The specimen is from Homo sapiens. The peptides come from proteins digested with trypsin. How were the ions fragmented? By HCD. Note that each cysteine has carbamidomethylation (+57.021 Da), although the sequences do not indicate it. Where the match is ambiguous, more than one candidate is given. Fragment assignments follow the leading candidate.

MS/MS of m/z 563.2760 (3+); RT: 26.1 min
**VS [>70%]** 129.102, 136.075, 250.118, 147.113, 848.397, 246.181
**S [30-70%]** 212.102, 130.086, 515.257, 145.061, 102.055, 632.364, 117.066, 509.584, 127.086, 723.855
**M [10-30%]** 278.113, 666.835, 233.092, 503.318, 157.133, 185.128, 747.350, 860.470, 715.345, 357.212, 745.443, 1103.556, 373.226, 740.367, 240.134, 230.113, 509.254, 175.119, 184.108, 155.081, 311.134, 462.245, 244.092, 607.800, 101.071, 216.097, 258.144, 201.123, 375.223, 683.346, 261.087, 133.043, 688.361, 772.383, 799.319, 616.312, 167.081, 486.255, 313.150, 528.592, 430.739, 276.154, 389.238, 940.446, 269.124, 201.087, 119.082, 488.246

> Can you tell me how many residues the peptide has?
Peptide length = 15 residues.

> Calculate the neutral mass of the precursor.
1686.806 Da, the result of (m/z minus 1.00728) times 3.

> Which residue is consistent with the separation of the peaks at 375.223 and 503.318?
The gap amounts to 128.095; the matching residue is lysine (K) at residue mass 128.095.

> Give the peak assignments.
y1 at 147.113; y2 at 246.181; y3 at 375.223; y4 at 503.318; y5 at 632.364; y6 at 745.443; y6^2 at 373.226; y7 at 860.470; y7^2 at 430.739; y9 at 1103.556; y10^2 at 616.312; y11^2 at 666.835; y12^2 at 723.855; y13^2 at 772.383; y13^3 at 515.257; b2 at 145.061; y1-H2O at 129.102; y1-NH3 at 130.086; y3-H2O at 357.212; y8-H2O^2 at 486.255; y10-NH3^2 at 607.800; y12-NH3^2 at 715.345; a2 at 117.066; int. GPN at 269.124; int. PNT at 313.150; Q immonium at 101.071; E immonium at 102.055

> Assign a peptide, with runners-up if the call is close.
SGPNTQNEDIEKEVK
Estimated confidence: secure, 99%
Competing matches: none